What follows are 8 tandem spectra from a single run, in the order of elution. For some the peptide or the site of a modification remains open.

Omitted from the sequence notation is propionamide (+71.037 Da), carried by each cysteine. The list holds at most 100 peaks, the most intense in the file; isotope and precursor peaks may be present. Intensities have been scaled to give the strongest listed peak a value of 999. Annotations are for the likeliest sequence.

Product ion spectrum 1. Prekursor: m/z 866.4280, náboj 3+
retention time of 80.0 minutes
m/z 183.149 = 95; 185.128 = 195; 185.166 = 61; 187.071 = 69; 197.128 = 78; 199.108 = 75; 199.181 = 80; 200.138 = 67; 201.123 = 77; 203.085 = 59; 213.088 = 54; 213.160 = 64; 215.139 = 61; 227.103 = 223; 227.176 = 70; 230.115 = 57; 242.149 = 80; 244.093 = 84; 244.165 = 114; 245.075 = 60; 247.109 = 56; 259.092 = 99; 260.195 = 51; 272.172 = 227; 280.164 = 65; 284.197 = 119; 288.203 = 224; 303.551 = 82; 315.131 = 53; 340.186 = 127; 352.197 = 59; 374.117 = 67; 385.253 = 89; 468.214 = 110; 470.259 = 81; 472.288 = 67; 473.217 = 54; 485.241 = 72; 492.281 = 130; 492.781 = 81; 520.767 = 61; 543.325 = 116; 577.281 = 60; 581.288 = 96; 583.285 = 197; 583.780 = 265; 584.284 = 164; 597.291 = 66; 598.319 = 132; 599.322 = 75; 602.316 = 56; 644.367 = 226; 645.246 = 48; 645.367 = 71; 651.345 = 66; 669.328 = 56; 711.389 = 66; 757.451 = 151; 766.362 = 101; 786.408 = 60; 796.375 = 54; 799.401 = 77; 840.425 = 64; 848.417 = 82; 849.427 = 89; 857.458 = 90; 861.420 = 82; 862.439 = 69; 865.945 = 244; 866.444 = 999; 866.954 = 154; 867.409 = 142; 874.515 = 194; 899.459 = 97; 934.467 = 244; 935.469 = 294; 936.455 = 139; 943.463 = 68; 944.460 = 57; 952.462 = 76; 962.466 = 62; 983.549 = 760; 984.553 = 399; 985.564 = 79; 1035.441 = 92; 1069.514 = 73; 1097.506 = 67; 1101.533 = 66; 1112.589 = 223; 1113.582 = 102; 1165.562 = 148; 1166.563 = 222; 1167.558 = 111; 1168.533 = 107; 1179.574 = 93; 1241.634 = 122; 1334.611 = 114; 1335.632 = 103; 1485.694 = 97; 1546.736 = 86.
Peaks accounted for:
272.172  y2
385.253  y3
472.288  y4
543.325  y5
644.367  y6
757.451  y7
983.549  y9
492.281  y9++
1112.589  y10
1241.634  y11
1485.694  y13
315.131  b3
485.241  b5
598.319  b6
711.389  b7
468.214  b5-NH3
581.288  b6-NH3
952.462  b9-NH3
284.197  int(VAL)
340.186  int(PEL)
374.117  int(DEE)
492.781  y9++ isotope
599.322  b6 isotope
645.367  y6 isotope
984.553  y9 isotope
985.564  y9 2nd isotope
1113.582  y10 isotope
Call: QADVALLEEAADEEEPELTASLPR with an M+1 precursor
Est. probability: 99%
Lower-ranked matches: nothing close
Monoisotopic mass: 2595.2552 Da
From protein: E3 ubiquitin-protein ligase TRIM32 (TRIM32, F6RLZ6)
Organism: Bos taurus

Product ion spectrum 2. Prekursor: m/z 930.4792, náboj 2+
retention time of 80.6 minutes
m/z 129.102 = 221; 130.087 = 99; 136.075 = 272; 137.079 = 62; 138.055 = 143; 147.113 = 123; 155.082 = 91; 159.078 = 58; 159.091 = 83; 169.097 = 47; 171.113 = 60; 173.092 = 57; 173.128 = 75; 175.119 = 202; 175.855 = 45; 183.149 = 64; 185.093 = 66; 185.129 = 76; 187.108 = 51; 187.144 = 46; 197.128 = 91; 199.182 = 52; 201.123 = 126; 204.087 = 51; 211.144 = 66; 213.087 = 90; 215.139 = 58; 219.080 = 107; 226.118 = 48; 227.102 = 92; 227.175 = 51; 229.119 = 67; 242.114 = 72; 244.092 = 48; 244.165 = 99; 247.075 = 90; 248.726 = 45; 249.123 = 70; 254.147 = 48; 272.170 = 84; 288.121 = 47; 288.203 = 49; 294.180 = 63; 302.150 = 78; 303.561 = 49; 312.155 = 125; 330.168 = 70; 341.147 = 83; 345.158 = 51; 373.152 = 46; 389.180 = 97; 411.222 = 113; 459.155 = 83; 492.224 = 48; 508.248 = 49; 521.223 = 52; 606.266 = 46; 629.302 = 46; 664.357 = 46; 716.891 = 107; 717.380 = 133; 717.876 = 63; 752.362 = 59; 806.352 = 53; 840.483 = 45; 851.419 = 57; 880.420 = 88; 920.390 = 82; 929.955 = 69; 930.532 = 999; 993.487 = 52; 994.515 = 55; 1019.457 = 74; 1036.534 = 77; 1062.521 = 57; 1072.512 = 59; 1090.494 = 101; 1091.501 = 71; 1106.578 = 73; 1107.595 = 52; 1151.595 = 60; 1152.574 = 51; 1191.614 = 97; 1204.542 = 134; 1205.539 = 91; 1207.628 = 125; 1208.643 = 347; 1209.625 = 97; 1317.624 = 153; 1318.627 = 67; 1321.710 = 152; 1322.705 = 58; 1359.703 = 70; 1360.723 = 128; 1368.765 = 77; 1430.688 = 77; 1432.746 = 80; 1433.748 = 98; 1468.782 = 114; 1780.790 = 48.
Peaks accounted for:
175.119  y1
606.266  y4
806.352  y6
920.390  y7
1019.457  y8
1090.494  y9
1204.542  y10
1317.624  y11
229.119  b2
330.168  b3
840.483  b8
312.155  b3-H2O
411.222  b4-H2O
201.123  a2
1091.501  y9 isotope
1205.539  y10 isotope
1318.627  y11 isotope
Call: DLTVILNAVNAECQER with an M+1 precursor
Est. probability: 90%
Lower-ranked matches: nothing close
Monoisotopic mass: 1857.9255 Da
From protein: ATP-dependent RNA helicase (DDX31, A0AAA9RRF7)
Organism: Bos taurus

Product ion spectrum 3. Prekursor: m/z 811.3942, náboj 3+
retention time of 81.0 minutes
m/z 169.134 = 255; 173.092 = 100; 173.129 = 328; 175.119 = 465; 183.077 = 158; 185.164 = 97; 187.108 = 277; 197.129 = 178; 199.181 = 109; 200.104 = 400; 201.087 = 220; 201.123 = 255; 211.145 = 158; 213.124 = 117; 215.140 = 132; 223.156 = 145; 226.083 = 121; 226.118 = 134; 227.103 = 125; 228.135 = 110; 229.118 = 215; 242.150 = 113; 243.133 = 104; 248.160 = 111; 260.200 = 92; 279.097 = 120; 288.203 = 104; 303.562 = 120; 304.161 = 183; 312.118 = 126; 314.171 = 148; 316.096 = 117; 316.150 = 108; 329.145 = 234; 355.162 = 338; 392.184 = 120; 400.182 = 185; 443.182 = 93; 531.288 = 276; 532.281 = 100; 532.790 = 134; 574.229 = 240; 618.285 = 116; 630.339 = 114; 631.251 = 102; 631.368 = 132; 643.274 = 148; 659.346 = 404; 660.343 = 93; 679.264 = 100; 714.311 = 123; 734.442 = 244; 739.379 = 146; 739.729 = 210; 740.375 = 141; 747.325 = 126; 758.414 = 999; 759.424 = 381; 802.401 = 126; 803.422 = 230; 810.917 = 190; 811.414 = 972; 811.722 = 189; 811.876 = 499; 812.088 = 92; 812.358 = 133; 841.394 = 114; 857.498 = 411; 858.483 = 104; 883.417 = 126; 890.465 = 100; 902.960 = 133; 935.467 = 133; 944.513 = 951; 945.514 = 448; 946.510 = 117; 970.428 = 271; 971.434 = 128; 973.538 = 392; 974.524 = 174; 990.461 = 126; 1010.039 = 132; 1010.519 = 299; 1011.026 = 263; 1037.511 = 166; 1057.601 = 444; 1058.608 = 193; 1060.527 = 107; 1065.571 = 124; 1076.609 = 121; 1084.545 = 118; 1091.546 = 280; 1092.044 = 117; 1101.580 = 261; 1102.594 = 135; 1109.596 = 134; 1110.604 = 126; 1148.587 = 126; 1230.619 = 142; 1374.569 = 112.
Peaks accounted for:
175.119  y1
304.161  y2
531.288  y4
659.346  y5
758.414  y6
944.513  y8
1057.601  y9
200.104  b2
329.145  b3
400.182  b4
574.229  b5
631.251  b6
841.394  b8
970.428  b9
1374.569  b13
183.077  b2-NH3
312.118  b3-NH3
759.424  y6 isotope
945.514  y8 isotope
946.510  y8 2nd isotope
971.434  b9 isotope
1058.608  y9 isotope
Call: AQEACGPLEMDSALSVVQNLER with an M+1 precursor
Est. probability: 99%
Lower-ranked matches: nothing close
Monoisotopic mass: 2430.1519 Da
From protein: Talin 1 (TLN1, A0AAA9RW41)
Organism: Bos taurus

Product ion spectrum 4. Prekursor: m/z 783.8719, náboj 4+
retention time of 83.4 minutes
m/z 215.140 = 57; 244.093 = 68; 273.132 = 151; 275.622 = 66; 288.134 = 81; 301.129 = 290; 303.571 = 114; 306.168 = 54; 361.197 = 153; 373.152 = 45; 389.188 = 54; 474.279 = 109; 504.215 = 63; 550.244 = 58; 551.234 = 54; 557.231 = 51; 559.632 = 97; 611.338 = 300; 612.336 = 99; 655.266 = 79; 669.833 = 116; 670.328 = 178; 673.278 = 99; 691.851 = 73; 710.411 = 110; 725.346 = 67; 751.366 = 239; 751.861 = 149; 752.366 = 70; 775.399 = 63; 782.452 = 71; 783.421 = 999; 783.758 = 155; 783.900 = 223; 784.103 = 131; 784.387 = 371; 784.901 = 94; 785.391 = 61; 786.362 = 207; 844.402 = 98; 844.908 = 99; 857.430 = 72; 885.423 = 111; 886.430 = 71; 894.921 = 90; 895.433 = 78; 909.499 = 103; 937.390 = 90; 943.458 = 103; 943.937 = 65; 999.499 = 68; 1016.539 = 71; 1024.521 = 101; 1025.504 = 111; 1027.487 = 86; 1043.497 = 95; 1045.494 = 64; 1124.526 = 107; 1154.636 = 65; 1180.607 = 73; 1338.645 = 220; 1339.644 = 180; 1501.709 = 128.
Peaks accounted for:
361.197  y2
474.279  y3
611.338  y4
306.168  y4++
710.411  y5
909.499  y7
1024.521  y8
1338.645  y11
669.833  y11++
1501.709  y12
751.366  y12++
844.402  y13++
894.921  y14++
301.129  b2
673.278  b5
786.362  b6
885.423  b7
1043.497  b9
655.266  b5-H2O
1025.504  b9-H2O
273.132  a2
857.430  a7
215.140  int(TL)
244.093  int(QD)
288.134  int(TW)
373.152  int(PCT)
612.336  y4 isotope
751.861  y12++ isotope
752.366  y12++ 2nd isotope
844.908  y13++ isotope
886.430  b7 isotope
1339.644  y11 isotope
Call: HYPCTLVGTWNTWYGEQDQAVHLWR with an M+1 precursor
Est. probability: 95%
Lower-ranked matches: HYPCTLVGTWN[Deamidated]TWYGEQDQAVHLWR (5%)
Either deamidation, or the instrument picked a heavier isotope.
Monoisotopic mass: 3130.4508 Da
From protein: Glioblastoma amplified sequence (NIPSNAP2, Q3SWX4)
Organism: Bos taurus

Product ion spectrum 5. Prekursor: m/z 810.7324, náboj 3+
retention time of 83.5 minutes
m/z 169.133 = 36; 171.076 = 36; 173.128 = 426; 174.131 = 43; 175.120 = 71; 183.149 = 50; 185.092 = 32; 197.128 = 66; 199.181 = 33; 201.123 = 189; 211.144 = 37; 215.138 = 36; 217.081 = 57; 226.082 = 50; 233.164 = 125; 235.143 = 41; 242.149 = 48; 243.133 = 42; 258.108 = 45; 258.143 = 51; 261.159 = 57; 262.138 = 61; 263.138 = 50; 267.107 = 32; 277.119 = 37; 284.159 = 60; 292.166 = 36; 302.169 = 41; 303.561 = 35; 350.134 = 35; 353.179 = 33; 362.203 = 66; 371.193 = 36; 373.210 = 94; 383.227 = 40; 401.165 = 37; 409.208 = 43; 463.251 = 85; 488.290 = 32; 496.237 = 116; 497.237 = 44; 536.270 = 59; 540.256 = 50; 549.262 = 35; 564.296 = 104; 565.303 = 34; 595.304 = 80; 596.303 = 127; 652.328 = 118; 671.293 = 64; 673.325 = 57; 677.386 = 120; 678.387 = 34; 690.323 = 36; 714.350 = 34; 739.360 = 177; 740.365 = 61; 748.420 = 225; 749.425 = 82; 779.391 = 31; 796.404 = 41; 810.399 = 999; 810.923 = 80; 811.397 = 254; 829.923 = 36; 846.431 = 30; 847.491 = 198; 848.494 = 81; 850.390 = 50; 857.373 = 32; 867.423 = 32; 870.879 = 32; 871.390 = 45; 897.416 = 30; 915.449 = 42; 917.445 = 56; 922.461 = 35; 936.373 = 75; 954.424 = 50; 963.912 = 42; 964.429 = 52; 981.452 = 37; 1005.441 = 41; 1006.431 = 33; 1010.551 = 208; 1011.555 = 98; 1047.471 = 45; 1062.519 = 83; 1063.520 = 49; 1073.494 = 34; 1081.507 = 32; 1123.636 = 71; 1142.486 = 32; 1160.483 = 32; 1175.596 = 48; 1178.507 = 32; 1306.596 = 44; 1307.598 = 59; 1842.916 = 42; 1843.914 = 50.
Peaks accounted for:
362.203  y3
463.251  y4
564.296  y5
677.386  y6
748.420  y7
847.491  y8
1010.551  y9
1123.636  y10
217.081  b2
936.373  b9
1178.507  b11
258.143  y2-NH3
401.165  b4-H2O
1160.483  b11-H2O
810.399  p+++
353.179  int(LEQ-H2O)
371.193  int(LEQ)
565.303  y5 isotope
678.387  y6 isotope
749.425  y7 isotope
848.494  y8 isotope
1011.555  y9 isotope
Call: TDTTSTEAELEQLYVALTTSQK with an M+1 precursor
Est. probability: 85%
Lower-ranked matches: TDTTSTEAELEQ[Deamidated]LYVALTTSQK (15%)
Either deamidation, or the instrument picked a heavier isotope.
Monoisotopic mass: 2428.1857 Da
From protein: Nesprin-2 (SYNE2, F1MF78)
Organism: Bos taurus

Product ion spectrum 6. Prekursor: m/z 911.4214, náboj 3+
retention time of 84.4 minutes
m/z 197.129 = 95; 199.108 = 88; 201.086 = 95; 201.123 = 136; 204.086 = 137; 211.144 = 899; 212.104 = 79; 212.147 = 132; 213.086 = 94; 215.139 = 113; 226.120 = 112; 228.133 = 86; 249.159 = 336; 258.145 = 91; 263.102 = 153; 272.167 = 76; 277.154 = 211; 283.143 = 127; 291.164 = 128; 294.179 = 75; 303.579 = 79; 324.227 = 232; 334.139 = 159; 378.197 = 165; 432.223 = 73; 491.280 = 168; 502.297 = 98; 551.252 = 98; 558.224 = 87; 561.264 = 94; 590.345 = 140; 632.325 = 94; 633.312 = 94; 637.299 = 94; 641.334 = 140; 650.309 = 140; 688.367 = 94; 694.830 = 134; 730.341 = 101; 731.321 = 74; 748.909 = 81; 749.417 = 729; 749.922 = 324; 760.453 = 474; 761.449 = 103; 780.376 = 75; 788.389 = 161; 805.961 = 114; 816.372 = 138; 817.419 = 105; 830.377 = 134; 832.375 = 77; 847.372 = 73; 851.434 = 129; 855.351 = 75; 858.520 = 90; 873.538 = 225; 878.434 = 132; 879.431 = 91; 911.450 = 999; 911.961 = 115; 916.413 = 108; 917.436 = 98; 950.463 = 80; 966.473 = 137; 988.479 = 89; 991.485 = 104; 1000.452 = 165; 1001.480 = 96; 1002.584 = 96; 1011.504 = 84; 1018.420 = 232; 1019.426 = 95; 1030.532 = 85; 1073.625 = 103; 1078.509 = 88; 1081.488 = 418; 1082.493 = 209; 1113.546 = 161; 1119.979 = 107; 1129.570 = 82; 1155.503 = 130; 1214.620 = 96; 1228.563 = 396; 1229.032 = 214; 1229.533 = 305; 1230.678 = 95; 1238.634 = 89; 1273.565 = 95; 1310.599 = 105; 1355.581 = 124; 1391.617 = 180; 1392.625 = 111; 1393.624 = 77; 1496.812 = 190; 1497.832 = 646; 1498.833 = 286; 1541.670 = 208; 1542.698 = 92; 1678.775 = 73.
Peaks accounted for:
502.297  y4
688.367  y5
851.434  y6
966.473  y7
1081.488  y8
1391.617  y10
1078.509  y16++
263.102  b2
334.139  b3
855.351  b8
1018.420  b9
1228.563  b11
258.145  y2-NH3
1019.426  b9 isotope
1082.493  y8 isotope
1392.625  y10 isotope
1393.624  y10 2nd isotope
Call: FDAVSGDYYPIIYFN[Deamidated]DYWNLQK
Est. probability: 99%
Lower-ranked matches: nothing close
Monoisotopic mass: 2731.2482 Da
From protein: Putative lipid scramblase CLPTM1 (CLPTM1, Q2NL17)
Organism: Bos taurus

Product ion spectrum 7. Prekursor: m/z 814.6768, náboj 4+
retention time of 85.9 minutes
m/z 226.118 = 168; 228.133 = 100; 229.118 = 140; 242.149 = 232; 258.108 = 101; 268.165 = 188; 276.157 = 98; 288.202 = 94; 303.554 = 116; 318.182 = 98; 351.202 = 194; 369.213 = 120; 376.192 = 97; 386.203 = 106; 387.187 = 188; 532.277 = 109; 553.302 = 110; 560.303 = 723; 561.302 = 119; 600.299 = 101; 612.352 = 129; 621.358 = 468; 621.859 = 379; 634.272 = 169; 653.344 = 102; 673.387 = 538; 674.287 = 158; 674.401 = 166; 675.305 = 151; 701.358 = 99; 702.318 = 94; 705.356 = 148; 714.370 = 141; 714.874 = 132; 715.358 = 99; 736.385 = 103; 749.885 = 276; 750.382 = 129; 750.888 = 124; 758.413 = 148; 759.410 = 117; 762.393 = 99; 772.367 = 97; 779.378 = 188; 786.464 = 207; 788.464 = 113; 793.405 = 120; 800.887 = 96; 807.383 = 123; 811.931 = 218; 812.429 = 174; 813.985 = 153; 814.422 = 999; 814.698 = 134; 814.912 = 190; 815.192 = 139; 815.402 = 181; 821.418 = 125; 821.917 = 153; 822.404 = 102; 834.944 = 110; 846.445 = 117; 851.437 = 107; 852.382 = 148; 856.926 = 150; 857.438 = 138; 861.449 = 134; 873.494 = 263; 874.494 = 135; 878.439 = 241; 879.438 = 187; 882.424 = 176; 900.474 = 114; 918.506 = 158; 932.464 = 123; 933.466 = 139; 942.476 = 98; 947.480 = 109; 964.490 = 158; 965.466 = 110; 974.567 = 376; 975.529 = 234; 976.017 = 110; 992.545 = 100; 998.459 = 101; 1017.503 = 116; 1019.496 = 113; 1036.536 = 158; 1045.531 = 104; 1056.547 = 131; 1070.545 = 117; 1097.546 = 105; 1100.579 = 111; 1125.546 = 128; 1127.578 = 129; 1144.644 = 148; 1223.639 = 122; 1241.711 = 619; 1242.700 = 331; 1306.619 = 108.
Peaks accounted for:
276.157  y2
560.303  y5
673.387  y6
786.464  y7
873.494  y8
974.567  y9
1144.644  y11
1241.711  y12
621.358  y12++
553.302  b5
821.418  b15++
856.926  b16++
386.203  y3-H2O
387.187  y3-NH3
612.352  y12-H2O++
807.383  b8-NH3
1056.547  b10-H2O
1306.619  b12-H2O
933.466  b18-NH3++
242.149  int(LGA)
268.165  int(PGL)
318.182  int(FLG)
369.213  int(PGLT)
561.302  y5 isotope
621.859  y12++ isotope
821.917  b15++ isotope
874.494  y8 isotope
Call: VDPQLVDGHLSYFLGAIGMPGLTSLIGVQEK with an M+1 precursor
Est. probability: 55%
Lower-ranked matches: nothing close

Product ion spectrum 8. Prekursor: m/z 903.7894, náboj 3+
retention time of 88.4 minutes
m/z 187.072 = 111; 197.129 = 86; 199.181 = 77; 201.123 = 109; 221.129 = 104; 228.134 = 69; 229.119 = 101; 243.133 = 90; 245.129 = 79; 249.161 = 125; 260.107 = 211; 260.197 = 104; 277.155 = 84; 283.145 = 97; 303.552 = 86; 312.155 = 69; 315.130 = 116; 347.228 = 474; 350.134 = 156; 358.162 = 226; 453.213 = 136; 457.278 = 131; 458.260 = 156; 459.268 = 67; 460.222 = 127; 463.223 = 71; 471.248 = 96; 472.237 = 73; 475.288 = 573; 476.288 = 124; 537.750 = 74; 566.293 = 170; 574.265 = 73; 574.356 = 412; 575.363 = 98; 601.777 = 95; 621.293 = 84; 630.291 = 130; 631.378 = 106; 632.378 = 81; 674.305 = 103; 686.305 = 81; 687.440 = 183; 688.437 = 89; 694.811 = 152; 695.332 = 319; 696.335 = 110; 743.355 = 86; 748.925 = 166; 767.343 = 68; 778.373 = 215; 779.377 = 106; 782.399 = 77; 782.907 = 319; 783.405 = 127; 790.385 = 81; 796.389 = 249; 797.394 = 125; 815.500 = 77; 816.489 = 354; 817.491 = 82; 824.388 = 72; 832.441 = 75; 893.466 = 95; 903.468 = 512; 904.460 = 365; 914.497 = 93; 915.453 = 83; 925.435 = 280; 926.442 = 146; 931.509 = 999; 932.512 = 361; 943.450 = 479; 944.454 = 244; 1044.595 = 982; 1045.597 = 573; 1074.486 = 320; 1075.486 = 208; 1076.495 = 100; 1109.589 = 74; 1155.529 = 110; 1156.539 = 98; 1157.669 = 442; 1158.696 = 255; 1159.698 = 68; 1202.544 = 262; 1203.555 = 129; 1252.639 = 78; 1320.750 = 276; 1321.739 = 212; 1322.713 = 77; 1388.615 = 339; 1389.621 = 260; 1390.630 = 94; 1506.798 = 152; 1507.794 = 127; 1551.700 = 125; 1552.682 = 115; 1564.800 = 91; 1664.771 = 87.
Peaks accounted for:
260.197  y2
347.228  y3
475.288  y4
574.356  y5
687.440  y6
816.489  y7
931.509  y8
1044.595  y9
1157.669  y10
1320.750  y11
1506.798  y13
201.123  b2
453.213  b4
566.293  b5
695.332  b6
796.389  b7
943.450  b8
472.237  b8++
1074.486  b9
537.750  b9++
1202.544  b10
601.777  b10++
630.291  b11++
1388.615  b12
694.811  b12++
1551.700  b13
1664.771  b14
457.278  y4-H2O
458.260  y4-NH3
914.497  y8-NH3
778.373  b7-H2O
925.435  b8-H2O
463.223  b8-H2O++
621.293  b11-H2O++
686.305  b12-NH3++
767.343  b13-H2O++
824.388  b14-NH3++
915.453  a8
187.072  int(GE)
228.134  int(VQ)
229.119  int(DL)
243.133  int(LE)
249.161  int(YL-CO)
260.107  int(MQ)
277.155  int(YL)
315.130  int(QGE)
350.134  int(GEY)
358.162  int(DLE)
471.248  int(LLDE)
459.268  y4-NH3 isotope
476.288  y4 isotope
575.363  y5 isotope
688.437  y6 isotope
696.335  b6 isotope
779.377  b7-H2O isotope
797.394  b7 isotope
817.491  y7 isotope
926.442  b8-H2O isotope
932.512  y8 isotope
944.454  b8 isotope
1045.597  y9 isotope
1075.486  b9 isotope
1076.495  b9 2nd isotope
1203.555  b10 isotope
1389.621  b12 isotope
1390.630  b12 2nd isotope
1507.794  y13 isotope
Call: SLHDLETFMQGEYLLDELVQSLK with an M+1 precursor
Est. probability: 99%
Lower-ranked matches: nothing close
Monoisotopic mass: 2707.3415 Da
From protein: Peptide chain release factor 1-like, mitochondrial (MTRF1L, Q2KI15)
Organism: Bos taurus

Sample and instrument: Biological source: Bos taurus. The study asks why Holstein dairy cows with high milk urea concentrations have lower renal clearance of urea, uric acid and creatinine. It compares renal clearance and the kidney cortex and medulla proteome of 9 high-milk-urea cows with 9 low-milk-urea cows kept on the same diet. Recorded for this sample: strain: German Holstein; material: kidney cortex and medulla; medium: total mixed ration, 15% crude protein. Enzyme used for proteolysis: trypsin. Spectrometer: Q Exactive HF.